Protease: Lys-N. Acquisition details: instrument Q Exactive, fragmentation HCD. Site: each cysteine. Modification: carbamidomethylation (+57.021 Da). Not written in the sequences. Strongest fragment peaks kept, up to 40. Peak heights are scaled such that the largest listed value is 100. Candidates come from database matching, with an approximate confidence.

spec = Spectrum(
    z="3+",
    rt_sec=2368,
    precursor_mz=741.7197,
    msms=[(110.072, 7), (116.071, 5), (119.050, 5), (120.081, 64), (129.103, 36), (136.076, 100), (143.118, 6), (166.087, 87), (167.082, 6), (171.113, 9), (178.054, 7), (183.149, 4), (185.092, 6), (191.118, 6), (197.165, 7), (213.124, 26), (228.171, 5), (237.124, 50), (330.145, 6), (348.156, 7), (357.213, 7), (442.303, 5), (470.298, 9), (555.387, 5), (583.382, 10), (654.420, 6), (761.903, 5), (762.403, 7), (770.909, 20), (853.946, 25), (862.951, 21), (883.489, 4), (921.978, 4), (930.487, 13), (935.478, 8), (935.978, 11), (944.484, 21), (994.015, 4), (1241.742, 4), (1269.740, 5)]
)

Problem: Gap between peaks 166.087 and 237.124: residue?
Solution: With a residue mass of 71.037, alanine (A) matches the gap of 71.037.

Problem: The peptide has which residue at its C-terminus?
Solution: It is phenylalanine (F).

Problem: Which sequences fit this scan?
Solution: {"KVEIIANDQGNRTTPSYVAF": "99%"}

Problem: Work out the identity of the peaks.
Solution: 120.081 [Imm-F], 136.076 [Imm-Y], 143.118 [int VA-CO], 166.087 [y1], 167.082 [int PS-H2O], 171.113 [int VA], 185.092 [int PS], 228.171 [b2], 237.124 [y2], 330.145 [int PSY-H2O], 348.156 [int PSY], 357.213 [b3], 442.303 [a4], 470.298 [b4], 555.387 [a5], 583.382 [b5], 654.420 [b6], 761.903 [b14-H2O 2+], 762.403 [b14-NH3 2+], 770.909 [b14 2+], 853.946 [b16-H2O 2+], 862.951 [b16 2+], 883.489 [b8], 935.478 [b17-H2O 2+], 935.978 [b17-NH3 2+], 944.484 [b17 2+], 994.015 [b18 2+]

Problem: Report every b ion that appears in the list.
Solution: b2, b3, b4, b5, b6, b8, b14, b16, b17 and b18.

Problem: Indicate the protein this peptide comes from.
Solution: Secreted protein (A0A1I8I9J3), residues 558 to 577 (shared; other genes: 17).

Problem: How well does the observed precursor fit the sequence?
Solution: By calculation the m/z is 741.7183, which means an error of +1.9 ppm.

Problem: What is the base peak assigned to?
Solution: mz=136.076; ion=Imm-Y; description=the immonium ion of tyrosine